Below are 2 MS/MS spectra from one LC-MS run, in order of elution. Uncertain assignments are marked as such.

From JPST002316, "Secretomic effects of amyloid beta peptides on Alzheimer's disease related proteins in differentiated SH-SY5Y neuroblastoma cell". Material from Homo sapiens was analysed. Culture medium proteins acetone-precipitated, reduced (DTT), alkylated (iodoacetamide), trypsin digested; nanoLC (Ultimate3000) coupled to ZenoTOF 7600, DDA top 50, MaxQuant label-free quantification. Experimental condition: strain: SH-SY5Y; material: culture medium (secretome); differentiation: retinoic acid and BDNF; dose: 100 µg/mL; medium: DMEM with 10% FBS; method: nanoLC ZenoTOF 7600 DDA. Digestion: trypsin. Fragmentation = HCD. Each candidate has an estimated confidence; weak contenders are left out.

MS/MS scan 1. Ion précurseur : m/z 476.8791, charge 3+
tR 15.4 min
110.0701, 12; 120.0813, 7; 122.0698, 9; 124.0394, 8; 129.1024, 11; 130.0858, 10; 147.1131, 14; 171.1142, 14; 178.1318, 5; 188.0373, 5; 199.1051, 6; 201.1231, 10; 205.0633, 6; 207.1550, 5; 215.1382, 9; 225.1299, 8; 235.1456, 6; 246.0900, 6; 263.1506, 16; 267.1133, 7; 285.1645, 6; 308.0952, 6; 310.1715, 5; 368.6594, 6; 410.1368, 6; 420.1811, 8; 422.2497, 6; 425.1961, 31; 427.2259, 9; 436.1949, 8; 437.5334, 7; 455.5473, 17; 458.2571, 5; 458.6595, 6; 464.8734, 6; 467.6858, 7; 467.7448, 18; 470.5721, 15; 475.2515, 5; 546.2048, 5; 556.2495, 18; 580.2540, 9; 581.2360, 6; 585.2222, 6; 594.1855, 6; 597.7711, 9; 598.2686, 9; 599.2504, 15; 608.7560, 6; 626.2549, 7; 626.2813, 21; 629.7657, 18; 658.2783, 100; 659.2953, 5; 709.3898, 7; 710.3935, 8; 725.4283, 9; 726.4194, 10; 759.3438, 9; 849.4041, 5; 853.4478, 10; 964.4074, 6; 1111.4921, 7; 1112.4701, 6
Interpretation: no confident match

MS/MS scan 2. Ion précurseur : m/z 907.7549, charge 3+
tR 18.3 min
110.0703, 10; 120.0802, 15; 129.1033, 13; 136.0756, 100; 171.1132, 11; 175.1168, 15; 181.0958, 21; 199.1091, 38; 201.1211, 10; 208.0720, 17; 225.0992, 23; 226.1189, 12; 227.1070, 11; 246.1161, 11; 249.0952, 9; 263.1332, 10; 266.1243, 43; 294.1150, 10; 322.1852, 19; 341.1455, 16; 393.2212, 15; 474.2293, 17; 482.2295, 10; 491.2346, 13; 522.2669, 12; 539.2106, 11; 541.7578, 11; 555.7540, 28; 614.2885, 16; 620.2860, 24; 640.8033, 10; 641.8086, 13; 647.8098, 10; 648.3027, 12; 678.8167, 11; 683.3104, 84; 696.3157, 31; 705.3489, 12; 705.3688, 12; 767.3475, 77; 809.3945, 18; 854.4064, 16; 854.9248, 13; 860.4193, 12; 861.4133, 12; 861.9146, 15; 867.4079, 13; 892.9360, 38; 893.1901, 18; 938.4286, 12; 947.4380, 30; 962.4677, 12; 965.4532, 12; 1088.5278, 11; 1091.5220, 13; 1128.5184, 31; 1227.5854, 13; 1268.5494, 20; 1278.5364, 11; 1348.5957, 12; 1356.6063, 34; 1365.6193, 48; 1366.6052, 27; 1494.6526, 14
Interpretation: HQPQEFPTYVEPTNDEIC(pam)EAFR
Chance of being right: 0.90
PTMs: propionamide on C18 | Explained intensity: 67%
Fragment ions:
110.0703 immonium H
120.0802 immonium F
136.0756 immonium Y
171.1132 internal PT-CO
175.1168 y1
181.0958 internal PT-H2O
199.1091 internal PT
226.1189 internal QP
249.0952 b2-NH3
266.1243 b2
322.1852 y2
393.2212 y3
474.2293 b8-H2O++
491.2346 b4
522.2669 y4
555.7540 b9-H2O++
614.2885 b10++
620.2860 b5
678.8167 b11++
683.3104 y11++
696.3157 y5
767.3475 b6
809.3945 y6
938.4286 y7
947.4380 b8-H2O
965.4532 b8
1128.5184 b9
1227.5854 b10
1268.5494 y10
1348.5957 y11-NH3
1356.6063 b11
1365.6193 y11
1494.6526 y12